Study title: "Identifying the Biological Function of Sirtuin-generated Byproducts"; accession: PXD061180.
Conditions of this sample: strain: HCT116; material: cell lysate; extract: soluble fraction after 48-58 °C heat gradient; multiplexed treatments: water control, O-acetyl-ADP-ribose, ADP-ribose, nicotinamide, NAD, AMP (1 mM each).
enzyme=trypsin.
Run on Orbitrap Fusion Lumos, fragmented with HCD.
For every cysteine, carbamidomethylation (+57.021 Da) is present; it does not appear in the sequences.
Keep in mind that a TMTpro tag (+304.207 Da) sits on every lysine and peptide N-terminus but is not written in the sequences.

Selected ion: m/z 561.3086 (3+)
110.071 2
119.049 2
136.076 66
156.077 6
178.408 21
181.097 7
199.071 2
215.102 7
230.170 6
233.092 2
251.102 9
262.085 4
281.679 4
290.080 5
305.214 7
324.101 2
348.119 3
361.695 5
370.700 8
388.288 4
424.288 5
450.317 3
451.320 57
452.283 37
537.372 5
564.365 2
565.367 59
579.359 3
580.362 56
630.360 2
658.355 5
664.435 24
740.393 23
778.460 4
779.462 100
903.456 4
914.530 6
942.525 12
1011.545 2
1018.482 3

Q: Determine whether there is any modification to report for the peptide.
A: Negative.

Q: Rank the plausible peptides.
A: FIVDYCEK - 0.99

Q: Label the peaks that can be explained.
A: b4 (779.462); imm. Y (136.076); b2 (565.367); y1 (451.320); y2 (580.362); b1 (452.283); b3 (664.435); y3 (740.393); b5 (942.525); y3²⁺ (370.700); cleaved tag (305.214); internal VD (215.102); a5 (914.530); a2 (537.372); a1 (424.288); internal CE (290.080); y3-H2O²⁺ (361.695); y2-H2O²⁺ (281.679); internal CE-CO (262.085); y4 (903.456); y5 (1018.482); internal YC (324.101)